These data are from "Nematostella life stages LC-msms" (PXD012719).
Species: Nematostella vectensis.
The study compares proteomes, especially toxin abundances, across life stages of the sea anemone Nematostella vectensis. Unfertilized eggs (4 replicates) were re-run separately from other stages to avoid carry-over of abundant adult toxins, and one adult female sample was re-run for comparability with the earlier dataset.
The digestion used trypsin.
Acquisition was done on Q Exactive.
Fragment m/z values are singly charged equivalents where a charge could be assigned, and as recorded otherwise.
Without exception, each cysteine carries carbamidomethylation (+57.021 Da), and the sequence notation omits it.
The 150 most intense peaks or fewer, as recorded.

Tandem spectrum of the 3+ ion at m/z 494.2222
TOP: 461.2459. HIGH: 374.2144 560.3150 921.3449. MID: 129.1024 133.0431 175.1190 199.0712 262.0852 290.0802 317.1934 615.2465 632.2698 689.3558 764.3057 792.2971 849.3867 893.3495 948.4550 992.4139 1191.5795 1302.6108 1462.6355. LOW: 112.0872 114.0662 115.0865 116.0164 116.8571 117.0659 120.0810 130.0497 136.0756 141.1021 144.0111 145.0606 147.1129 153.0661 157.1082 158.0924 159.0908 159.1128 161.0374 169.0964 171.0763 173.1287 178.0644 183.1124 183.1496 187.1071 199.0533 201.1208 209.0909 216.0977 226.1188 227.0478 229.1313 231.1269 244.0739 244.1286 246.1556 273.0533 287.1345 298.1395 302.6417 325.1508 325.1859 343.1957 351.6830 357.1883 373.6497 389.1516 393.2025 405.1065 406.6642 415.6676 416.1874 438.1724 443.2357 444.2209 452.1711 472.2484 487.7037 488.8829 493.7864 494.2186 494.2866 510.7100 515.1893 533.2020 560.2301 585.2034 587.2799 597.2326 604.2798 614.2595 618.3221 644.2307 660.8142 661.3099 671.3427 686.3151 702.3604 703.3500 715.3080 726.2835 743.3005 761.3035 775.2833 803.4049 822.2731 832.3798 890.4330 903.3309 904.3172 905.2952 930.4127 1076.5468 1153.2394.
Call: CEDKVCEVSGAAR (0.99)
Mods: only the fixed ones | Molecular formula: C57H97N19O23S2 | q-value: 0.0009 | Observed mass: 1479.645 Da | Specificity: one end was not made by the enzyme | Stretches of unproven order: none
Fragment matches: 112.0872 (immonium R-NH3), 117.0659 (int. SG-CO), 133.0431 (a1), 145.0606 (int. SG), 157.1082 (y1-H2O), 158.0924 (y1-NH3), 159.1128 (int. VS-CO), 169.0964 (int. VS-H2O), 175.1190 (y1), 187.1071 (int. VS), 216.0977 (int. SGA), 229.1313 (y2-NH3), 231.1269 (y5^2), 244.1286 (int. DK), 246.1556 (y2), 262.0852 (a2), 287.1345 (int. SGAA), 290.0802 (b2), 317.1934 (y3), 343.1957 (int. DKV), 357.1883 (y4-NH3), 374.2144 (y4), 389.1516 (int. VCE), 405.1065 (b3), 416.1874 (y8-H2O^2), 443.2357 (y5-H2O), 444.2209 (y5-NH3), 452.1711 (b7-H2O^2), 461.2459 (y5), 494.2186 (p^3), 510.7100 (b8^2), 515.1893 (b4-H2O), 533.2020 (b4), 560.3150 (y6), 604.2798 (a5), 614.2595 (b5-H2O), 615.2465 (b5-NH3), 632.2698 (b5), 660.8142 (y12^2), 661.3099 (y12^2 M+1), 671.3427 (y7-H2O), 689.3558 (y7), 764.3057 (a6), 792.2971 (b6), 849.3867 (y8), 893.3495 (a7), 903.3309 (b7-H2O), 904.3172 (b7-NH3), 921.3449 (b7), 948.4550 (y9), 1076.5468 (y10), 1191.5795 (y11), 1302.6108 (y12-H2O)